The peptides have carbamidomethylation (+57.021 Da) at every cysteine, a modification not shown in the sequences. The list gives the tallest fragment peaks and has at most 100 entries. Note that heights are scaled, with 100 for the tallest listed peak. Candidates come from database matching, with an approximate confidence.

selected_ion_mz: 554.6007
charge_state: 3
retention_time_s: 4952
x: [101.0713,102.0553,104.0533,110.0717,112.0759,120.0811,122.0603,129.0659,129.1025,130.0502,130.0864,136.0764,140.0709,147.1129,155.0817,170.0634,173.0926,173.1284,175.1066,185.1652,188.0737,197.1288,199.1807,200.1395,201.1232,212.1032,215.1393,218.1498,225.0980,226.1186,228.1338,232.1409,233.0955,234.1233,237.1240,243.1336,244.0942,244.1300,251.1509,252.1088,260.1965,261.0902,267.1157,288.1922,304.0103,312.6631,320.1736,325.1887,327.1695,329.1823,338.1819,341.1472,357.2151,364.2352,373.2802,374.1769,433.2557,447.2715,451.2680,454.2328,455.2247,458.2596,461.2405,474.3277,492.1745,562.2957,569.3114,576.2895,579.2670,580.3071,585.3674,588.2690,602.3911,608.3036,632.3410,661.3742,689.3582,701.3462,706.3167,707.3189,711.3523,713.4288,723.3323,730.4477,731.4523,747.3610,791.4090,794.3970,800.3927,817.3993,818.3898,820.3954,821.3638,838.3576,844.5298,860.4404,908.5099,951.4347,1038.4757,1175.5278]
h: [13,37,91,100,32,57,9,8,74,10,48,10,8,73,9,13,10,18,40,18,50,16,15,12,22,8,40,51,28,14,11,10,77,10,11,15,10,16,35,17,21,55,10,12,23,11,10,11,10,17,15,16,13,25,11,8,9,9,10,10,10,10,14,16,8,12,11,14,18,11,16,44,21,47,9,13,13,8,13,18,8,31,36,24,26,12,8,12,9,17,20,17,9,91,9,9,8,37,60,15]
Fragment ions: 102.0553 (immonium E) | 104.0533 (immonium M) | 110.0717 (immonium H) | 120.0811 (immonium F) | 129.1025 (y1-H2O) | 130.0864 (y1-NH3) | 147.1129 (y1) | 200.1395 (y2-H2O) | 201.1232 (y2-NH3) | 215.1393 (internal EI-CO) | 218.1498 (y2) | 225.0980 (internal HS) | 233.0955 (a2) | 243.1336 (internal EI) | 244.0942 (internal NE) | 251.1509 (internal LH) | 261.0902 (b2) | 312.6631 (b5++) | 320.1736 (internal LHS-H2O) | 329.1823 (y3-H2O) | 338.1819 (internal LHS) | 364.2352 (internal ILH) | 374.1769 (b3) | 451.2680 (internal ILHS) | 461.2405 (y4) | 492.1745 (internal N(+0.98)DFN) | 579.2670 (y10-H2O++) | 588.2690 (y10++) | 608.3036 (y5) | 701.3462 (y12++) | 711.3523 (b6) | 723.3323 (y6) | 838.3576 (y7) | 951.4347 (y8) | 1038.4757 (y9) | 1175.5278 (y10)
Candidates, best first: {"MEILHSIN(+0.98)DFNEAK": 0.99}
Calculated monoisotopic mass: 1660.7767 Da; Explained intensity: 58%; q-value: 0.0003; Measured neutral mass: 1660.780 Da

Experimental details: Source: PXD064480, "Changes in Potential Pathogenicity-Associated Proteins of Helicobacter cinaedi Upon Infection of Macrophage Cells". Source organism: Helicobacter cinaedi CCUG 18818 = ATCC BAA-847. Sample details: strain: ATCC BAA-847. Digestion: trypsin. MS used: Q Exactive HF.